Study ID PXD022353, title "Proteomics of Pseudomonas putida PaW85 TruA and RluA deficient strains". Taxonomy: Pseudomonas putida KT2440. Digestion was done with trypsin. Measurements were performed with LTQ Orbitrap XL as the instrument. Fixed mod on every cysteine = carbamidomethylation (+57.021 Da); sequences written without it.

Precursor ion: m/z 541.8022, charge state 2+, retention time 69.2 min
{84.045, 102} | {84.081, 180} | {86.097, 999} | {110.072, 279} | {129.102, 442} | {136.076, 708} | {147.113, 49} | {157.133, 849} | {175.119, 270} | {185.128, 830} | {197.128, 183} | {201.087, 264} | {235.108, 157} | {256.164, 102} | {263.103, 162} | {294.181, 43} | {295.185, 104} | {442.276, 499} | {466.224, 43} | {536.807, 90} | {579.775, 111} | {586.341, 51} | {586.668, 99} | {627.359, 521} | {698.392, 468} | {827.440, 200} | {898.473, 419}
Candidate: ALAEAGQPLGR
Reliability: almost certain
Next best: none
PTMs: none
Chemical formula: C46H79N15O15
Theoretical neutral mass: 1081.5880 Da
Mass error: +1.7 ppm
Matched intensity: 67%
Cleavages seen: 6 of 10
Protein match: Acetylornithine deacetylase (argE, Q88CJ5)
Position in protein: 149-159
Protein's organism: Pseudomonas putida
Measured neutral mass: 1081.590 Da
Assigned peaks:
mz,ion
84.045,imm. E-H2O
86.097,imm. L/I
157.133,a2
175.119,y1
185.128,b2
201.087,int(AE)
256.164,b3
442.276,y4
627.359,y6
698.392,y7
827.440,y8
898.473,y9